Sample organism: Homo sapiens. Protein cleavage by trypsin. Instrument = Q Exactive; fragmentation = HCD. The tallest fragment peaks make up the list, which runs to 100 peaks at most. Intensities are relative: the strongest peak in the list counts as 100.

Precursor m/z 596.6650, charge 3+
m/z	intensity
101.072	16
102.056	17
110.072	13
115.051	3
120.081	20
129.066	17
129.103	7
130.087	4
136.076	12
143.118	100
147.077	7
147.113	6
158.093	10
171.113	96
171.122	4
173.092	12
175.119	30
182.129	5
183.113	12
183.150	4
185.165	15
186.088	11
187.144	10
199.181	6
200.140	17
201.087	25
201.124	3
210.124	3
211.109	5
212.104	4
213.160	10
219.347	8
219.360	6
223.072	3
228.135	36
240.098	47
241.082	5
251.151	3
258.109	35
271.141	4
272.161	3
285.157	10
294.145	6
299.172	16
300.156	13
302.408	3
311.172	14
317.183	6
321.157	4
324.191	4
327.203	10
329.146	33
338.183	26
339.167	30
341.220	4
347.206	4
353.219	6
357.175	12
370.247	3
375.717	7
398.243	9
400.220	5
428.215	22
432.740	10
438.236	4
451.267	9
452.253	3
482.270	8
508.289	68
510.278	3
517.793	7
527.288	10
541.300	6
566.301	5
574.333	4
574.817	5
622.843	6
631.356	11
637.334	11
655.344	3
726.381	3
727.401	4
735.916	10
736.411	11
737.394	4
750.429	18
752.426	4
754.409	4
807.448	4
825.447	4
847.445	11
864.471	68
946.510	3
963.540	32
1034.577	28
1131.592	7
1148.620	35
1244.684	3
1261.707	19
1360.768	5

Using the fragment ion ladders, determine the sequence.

Precursor neutral mass is 1786.973 Da (m/z 596.6650, charge state 3+).

y ions in order from the C-terminus, measured from water plus a proton (19.018):
y1 175.119: +156.101 = R
y2 338.183: +163.064 = Y
y3 451.267: +113.084 = L/I
y4 508.289: +57.022 = G
y ion 750.429: +242.140 = tentatively E + L/I, or K + N, order unknown
y ion 864.471: +114.042 = N
y ion 963.540: +99.069 = V
y ion 1034.577: +71.037 = A
y ion 1148.620: +114.043 = N
y ion 1261.707: +113.087 = L/I
y ion 1360.768: +99.061 = V
Last y ion to whole peptide (MH+): 427.21 = a stretch that the mass alone does not identify

b series, N-terminal end first, starting from the mass of a proton (1.007):
b2 171.113: +170.106 = tentatively A + V, or G + L/I, order unknown
b3 300.156: +129.043 = E
b4 428.215: +128.059 = Q
b5 527.288: +99.073 = V
b7 754.409: +227.121 = tentatively A + R, or L/I + N, or Q + V, order unknown
b8 825.447: +71.038 = A

Reading, N- to C-terminus: <gap 170.106>EQVLNAVN<gap 242.140>GLYR (unresolved stretches are given as masses). Leu and Ile weigh the same, so both are written L.

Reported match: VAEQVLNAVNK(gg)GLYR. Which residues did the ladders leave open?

VA accounts for the 170.106 gap (calc. 170.106).
K(gg) accounts for the 242.140 gap (calc. 242.138).
Peptide mass: 1786.969 Da (calculated).

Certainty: very strong
What each peak is: y1 (175.119), y2 (338.183), y3 (451.267), y4 (508.289), y5 (750.429), y5 2+ (375.717), y6 (864.471), y6 2+ (432.740), y7 (963.540), y7 2+ (482.270), y8 (1034.577), y8 2+ (517.793), y9 (1148.620), y9 2+ (574.817), y10 (1261.707), y10 2+ (631.356), y11 (1360.768), b2 (171.113), b3 (300.156), b4 (428.215), b5 (527.288), b7 (754.409), b8 (825.447), y1-NH3 (158.093), y2-NH3 (321.157), y6-NH3 (847.445), y7-NH3 (946.510), y9-NH3 (1131.592), y9-NH3 2+ (566.301), y10-NH3 (1244.684), y10-NH3 2+ (622.843), a2 (143.118), a3 (272.161), a4 (400.220), internal AE-CO (173.092), internal VL-CO (185.165), internal NA (186.088), internal QV-CO (200.140), internal AE (201.087), internal VL (213.160), internal QV (228.135), internal EQ-H2O (240.098), internal EQ (258.109), internal NAV (285.157), internal LNA (299.172), internal VLN (327.203), internal AEQ (329.146), internal EQV-H2O (339.167), internal QVL (341.220), internal EQV (357.175), internal VLNA (398.243), immonium Q (101.072), immonium E (102.056), immonium Y (136.076)